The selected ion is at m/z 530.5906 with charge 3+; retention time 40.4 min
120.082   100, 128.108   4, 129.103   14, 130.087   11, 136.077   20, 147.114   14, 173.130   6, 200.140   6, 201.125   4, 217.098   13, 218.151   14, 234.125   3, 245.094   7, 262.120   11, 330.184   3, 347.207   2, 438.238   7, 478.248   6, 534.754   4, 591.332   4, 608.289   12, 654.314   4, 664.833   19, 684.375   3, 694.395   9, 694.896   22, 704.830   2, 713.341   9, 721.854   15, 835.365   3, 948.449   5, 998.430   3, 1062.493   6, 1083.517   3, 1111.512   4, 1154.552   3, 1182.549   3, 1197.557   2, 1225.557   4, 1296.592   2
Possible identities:
  FNLFREESEGYAK, 99%
Mass error: -1.4 ppm
Intensity explained: 72%
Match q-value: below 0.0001
From protein: THO complex subunit 2 (LOC113508377, A0A7E5X1X0)
Neutral mass: 1588.750 Da
Order not fixed by the main ion series: R5-E7, S8-E9, G10-Y11
Ions assigned: 120.082 -> F immonium, 136.077 -> Y immonium, 664.833 -> y11^2+, 721.854 -> y12^2+, 147.114 -> y1, 218.151 -> y2, 129.103 -> y1-H2O, 608.289 -> y10^2+, 130.087 -> y1-NH3, 262.120 -> b2, 713.341 -> y12-NH3^2+, 245.094 -> b2-NH3, 438.238 -> y4, 200.140 -> y2-H2O, 654.314 -> y6, 534.754 -> y9^2+, 201.125 -> y2-NH3, 234.125 -> a2, 347.207 -> a3, 1197.557 -> y10-H2O

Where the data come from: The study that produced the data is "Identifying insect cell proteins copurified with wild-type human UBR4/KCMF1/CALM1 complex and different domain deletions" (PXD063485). Species sampled: Trichoplusia ni. The sample: strain: High Five cells; material: purified recombinant human UBR4/KCMF1/CALM1 complex with copurified insect proteins; extract: HisTrap affinity and size-exclusion purification. Digestion protease: trypsin. The spectra come from Orbitrap Exploris 480, and fragmentation was by HCD.